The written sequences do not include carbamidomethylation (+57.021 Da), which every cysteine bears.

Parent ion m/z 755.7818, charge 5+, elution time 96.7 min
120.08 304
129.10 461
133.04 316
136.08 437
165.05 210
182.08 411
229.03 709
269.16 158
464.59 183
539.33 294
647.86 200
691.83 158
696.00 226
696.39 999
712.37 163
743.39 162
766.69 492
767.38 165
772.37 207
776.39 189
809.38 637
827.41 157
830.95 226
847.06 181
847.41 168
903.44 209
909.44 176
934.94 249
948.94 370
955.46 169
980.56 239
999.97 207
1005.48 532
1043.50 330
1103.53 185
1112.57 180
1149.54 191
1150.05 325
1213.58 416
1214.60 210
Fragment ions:
269.16  y2 +HI
980.56  y10
647.86  y13^2 +SNL
696.39  y14^2 +P
464.59  y14^3
776.39  y15^2 +C
948.94  b15^2
1005.48  b16^2 +I
1103.53  b18-H2O^2
120.08  imm(F)
133.04  imm(C(cam))
136.08  imm(Y)
Putative IDs:
* KSKDYEFMWNPHLGYILTCPSNLGTGLRAGVHI (weak, 60%)
* another sequence or form (weak, 40%)
Measured neutral mass: 3773.873 Da

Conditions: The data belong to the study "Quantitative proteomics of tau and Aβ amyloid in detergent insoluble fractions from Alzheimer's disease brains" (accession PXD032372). Taxonomy: Homo sapiens. Conditions of this sample: material: frontal cortex; clinical group: Alzheimer's disease. Digest: Lys-N. Measured on Orbitrap Eclipse (HCD).